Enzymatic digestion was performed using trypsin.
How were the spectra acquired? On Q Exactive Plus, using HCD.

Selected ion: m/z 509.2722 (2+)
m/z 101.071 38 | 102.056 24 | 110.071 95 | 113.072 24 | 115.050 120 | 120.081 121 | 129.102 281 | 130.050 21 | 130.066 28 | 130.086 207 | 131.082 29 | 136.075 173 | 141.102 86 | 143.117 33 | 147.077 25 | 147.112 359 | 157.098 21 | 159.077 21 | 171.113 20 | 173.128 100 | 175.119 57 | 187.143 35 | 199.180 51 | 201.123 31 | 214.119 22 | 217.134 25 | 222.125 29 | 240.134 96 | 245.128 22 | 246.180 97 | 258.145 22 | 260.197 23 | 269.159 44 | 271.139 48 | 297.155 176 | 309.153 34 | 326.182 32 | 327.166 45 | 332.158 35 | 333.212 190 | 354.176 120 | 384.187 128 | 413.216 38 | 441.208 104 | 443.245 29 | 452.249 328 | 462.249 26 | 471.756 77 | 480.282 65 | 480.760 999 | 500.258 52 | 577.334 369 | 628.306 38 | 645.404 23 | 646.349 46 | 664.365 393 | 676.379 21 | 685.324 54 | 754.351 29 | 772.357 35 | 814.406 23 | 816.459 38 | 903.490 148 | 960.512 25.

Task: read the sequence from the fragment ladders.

From precursor m/z 509.2722 and charge 2+, the neutral mass comes to 1016.530 Da.

y ladder, read from the C-terminal end, beginning with water plus a proton (19.018):
y1 147.112: +128.094 = K
y2 246.180: +99.068 = V
y3 333.212: +87.032 = S
y4 480.282: +147.070 = F
y5 577.334: +97.052 = P
y6 664.365: +87.031 = S
Spacing between the final y ion and MH+: 353.17 = an open gap

From the N-terminus, the b series, with one proton (1.007) as its origin:
b 354.176: +353.169 = an open gap
b 441.208: +87.032 = S
b 685.324: +244.116 = a gap consistent with F + P, or L/I + M
b 772.357: +87.033 = S
MH+ less water exceeds the last b ion by 227.17, corresponding to a gap consistent with K + V

The steps fix [gap 353.169]SPFSVK, where a mass stands for residues that they leave open.

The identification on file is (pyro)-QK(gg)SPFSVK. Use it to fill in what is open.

Gap 353.169 -> (pyro)-QK(gg) (353.170)
Peptide mass: 1016.529 Da (calculated).

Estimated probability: 0.99
Explained peaks: 101.07 Imm-Q | 120.08 Imm-F | 129.10 y1-H2O | 130.09 y1-NH3 | 147.11 y1 | 246.18 y2 | 326.18 a2 | 332.16 int. SPF | 333.21 y3 | 354.18 b2 | 413.22 a3 | 441.21 b3 | 480.28 y4 | 577.33 y5 | 646.35 y6-H2O | 664.37 y6 | 685.32 b5 | 754.35 b6-H2O | 772.36 b6